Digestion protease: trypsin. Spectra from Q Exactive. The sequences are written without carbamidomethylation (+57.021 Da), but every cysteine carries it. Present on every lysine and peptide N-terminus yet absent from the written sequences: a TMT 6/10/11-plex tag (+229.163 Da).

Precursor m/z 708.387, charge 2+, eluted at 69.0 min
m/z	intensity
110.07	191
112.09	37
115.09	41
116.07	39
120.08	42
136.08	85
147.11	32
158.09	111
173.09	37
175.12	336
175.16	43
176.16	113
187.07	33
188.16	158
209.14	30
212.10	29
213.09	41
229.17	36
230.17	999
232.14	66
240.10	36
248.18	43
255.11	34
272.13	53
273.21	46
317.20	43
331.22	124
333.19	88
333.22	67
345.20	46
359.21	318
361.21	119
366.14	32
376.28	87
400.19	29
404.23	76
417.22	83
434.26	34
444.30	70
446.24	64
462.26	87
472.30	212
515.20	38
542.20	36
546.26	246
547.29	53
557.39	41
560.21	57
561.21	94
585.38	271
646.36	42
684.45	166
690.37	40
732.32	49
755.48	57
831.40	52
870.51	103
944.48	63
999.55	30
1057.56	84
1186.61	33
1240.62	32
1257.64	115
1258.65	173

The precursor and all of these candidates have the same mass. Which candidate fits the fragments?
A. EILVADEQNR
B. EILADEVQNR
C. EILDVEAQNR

(A)
b and y ion matches: 14 for A, 9 for B and 9 for C.

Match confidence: 99%
Ions assigned: {"y1+": 175.12, "y3+": 417.22, "y4+": 546.26, "y6+": 732.32, "y7+": 831.40, "y8+": 944.48, "y9+": 1057.56, "b1+": 359.21, "b2+": 472.30, "b3+": 585.38, "b4+": 684.45, "b5+": 755.48, "b6+": 870.51, "b7+": 999.55, "y1-NH3+": 158.09, "y2-NH3+": 272.13, "y3-NH3+": 400.19, "a1+": 331.22, "a2+": 444.30, "a3+": 557.39, "internal-AD": 187.07, "Imm-R-NH3": 112.09, "cleaved tag": 230.17}